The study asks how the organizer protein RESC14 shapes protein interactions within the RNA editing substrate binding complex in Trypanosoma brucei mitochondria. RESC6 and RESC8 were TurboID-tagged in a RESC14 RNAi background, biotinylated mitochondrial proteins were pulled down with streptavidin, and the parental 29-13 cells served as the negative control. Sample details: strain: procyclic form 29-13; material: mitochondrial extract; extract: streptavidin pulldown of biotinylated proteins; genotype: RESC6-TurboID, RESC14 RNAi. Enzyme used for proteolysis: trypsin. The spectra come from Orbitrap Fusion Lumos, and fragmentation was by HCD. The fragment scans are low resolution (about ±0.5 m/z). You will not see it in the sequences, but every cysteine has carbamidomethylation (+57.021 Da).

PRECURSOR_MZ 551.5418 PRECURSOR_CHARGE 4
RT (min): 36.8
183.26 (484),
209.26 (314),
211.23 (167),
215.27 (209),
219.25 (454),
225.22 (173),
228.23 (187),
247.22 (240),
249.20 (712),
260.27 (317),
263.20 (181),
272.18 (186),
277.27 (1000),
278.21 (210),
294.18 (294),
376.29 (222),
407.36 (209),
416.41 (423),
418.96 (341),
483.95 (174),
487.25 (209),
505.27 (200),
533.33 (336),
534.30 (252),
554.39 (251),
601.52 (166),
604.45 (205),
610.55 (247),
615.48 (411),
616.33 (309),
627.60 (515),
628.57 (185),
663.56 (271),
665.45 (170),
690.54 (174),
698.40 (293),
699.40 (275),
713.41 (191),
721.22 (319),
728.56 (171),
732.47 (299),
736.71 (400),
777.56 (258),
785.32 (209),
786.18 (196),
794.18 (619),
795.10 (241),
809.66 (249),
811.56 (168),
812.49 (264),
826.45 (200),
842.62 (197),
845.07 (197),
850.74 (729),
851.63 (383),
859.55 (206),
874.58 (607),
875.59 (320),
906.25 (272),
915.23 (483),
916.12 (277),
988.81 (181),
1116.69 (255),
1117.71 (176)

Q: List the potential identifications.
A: KVFEIDFAHNQPSHHGVIK [high]

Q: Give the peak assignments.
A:
- b2-17, 211.23
- b2, 228.23
- y2, 260.27
- y5^2+, 277.27
- y4, 416.41
- y11^3+, 418.96
- b4-17, 487.25
- b10^2+, 601.52
- y16^3+, 610.55
- y11^2+, 627.60
- b11^2+, 665.45
- y6, 690.54
- b6, 732.47
- y13^2+, 736.71
- y7, 777.56
- y14^2+, 794.18
- y15^2+, 850.74
- y8, 874.58
- y8 isotope, 875.59
- y16^2+, 915.23
- y17^2+, 988.81
- y10, 1116.69
- y10 isotope, 1117.71

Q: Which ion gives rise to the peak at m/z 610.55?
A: m/z 610.55 is labelled y16^3+, which refers to the last 16 residues (EIDFAHNQPSHHGVIK), charge 3+.

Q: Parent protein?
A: Acetyl-CoA carboxylase, putative (Tb08.10K10.720, Q57YR7), residues 875 to 893.